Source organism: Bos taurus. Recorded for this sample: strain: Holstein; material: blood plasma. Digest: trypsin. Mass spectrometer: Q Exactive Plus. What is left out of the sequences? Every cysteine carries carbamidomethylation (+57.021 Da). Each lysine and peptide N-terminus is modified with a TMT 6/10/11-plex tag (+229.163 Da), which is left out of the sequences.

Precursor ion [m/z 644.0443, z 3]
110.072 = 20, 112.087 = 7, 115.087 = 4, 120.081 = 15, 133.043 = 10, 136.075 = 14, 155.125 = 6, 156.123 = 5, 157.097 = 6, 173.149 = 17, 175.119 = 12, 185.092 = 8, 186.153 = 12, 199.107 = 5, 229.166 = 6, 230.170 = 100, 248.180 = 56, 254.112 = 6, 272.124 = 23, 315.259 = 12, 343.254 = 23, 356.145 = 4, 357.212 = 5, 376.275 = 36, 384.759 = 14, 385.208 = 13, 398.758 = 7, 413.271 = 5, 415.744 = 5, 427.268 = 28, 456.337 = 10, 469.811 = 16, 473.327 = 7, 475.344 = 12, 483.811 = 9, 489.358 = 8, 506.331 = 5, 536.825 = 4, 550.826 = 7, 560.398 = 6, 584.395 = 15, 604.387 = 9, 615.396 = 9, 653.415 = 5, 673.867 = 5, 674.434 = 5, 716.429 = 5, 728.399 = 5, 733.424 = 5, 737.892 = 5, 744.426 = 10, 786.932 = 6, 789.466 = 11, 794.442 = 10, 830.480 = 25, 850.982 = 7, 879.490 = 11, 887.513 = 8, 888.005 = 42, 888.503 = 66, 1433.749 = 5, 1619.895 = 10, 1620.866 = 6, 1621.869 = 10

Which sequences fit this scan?
LLQCLSRPEEVK - 0.99

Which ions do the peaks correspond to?
imm R-NH3 112.087; imm C(cam) 133.043; whole tag 230.170; a1 315.259; b1 343.254; internal PEE 356.145; y1 376.275; y5²⁺ 415.744; b2 456.337; y2 475.344; b7²⁺ 550.826; b3 584.395; y3 604.387; y9²⁺ 673.867; a4 716.429; b10²⁺ 728.399; y4 733.424; y10²⁺ 737.892; b4 744.426; y11²⁺ 794.442; y5 830.480

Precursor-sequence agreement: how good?
-0.6 ppm, based on a calculated m/z of 644.0447.

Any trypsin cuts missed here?
None were missed.

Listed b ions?
b1, b2, b3, b4, b7 and b10.